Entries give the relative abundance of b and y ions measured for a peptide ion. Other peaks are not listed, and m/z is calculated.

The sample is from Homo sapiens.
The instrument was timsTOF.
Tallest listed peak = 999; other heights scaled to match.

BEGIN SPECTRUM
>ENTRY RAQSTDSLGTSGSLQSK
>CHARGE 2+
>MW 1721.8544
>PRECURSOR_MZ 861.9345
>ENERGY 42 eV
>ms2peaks
362.203 / 999 <y3>
443.236 / 571 <b4>
619.341 / 648 <y6>
659.311 / 659 <b6>
859.427 / 472 <b8>
1064.558 / 922 <y11>
END SPECTRUM

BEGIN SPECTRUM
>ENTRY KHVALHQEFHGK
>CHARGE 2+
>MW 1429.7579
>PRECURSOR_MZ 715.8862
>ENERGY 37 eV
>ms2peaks
266.161 / 808 <b2>
341.193 / 999 <y3>
365.230 / 606 <b3>
549.351 / 898 <b5>
617.304 / 685 <y5>
686.410 / 517 <b6>
882.422 / 651 <y7>
943.511 / 763 <b8>
995.506 / 685 <y8>
1066.543 / 314 <y9>
1090.579 / 427 <b9>
1165.611 / 202 <y10>
END SPECTRUM

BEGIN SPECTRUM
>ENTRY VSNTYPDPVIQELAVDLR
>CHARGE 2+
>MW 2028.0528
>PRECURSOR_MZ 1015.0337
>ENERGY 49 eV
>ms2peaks
288.203 / 781 <y2>
402.198 / 277 <b4>
403.230 / 403 <y3>
502.298 / 571 <y4>
565.262 / 999 <b5>
573.336 / 386 <y5>
943.521 / 420 <y8>
973.463 / 294 <b9>
1056.605 / 420 <y9>
1252.726 / 327 <y11>
1464.806 / 353 <y13>
END SPECTRUM

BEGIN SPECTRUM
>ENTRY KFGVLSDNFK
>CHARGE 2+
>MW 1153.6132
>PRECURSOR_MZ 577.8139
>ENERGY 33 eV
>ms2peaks
523.251 / 376 <y4>
610.283 / 683 <y5>
632.377 / 529 <b6>
723.367 / 837 <y6>
747.404 / 999 <b7>
822.436 / 427 <y7>
861.446 / 393 <b8>
879.457 / 580 <y8>
1026.526 / 546 <y9>
END SPECTRUM

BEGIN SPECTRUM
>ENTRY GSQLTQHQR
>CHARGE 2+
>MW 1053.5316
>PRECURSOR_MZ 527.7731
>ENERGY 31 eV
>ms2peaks
303.178 / 659 <y2>
440.236 / 999 <y3>
568.295 / 937 <y4>
669.343 / 412 <y5>
752.369 / 783 <b7>
782.427 / 587 <y6>
END SPECTRUM

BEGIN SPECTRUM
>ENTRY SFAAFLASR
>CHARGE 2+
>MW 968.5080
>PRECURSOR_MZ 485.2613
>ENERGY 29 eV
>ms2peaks
235.108 / 373 <b2>
306.145 / 84 <b3>
333.188 / 868 <y3>
446.272 / 523 <y4>
593.341 / 541 <y5>
664.378 / 980 <y6>
735.415 / 999 <y7>
END SPECTRUM

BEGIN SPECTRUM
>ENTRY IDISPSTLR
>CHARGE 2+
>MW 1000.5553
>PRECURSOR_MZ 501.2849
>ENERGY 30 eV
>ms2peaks
229.118 / 302 <b2>
288.203 / 188 <y2>
389.251 / 204 <y3>
429.234 / 90 <b4>
476.283 / 219 <y4>
573.336 / 493 <y5>
660.367 / 999 <y6>
714.367 / 116 <b7>
773.452 / 519 <y7>
888.479 / 258 <y8>
END SPECTRUM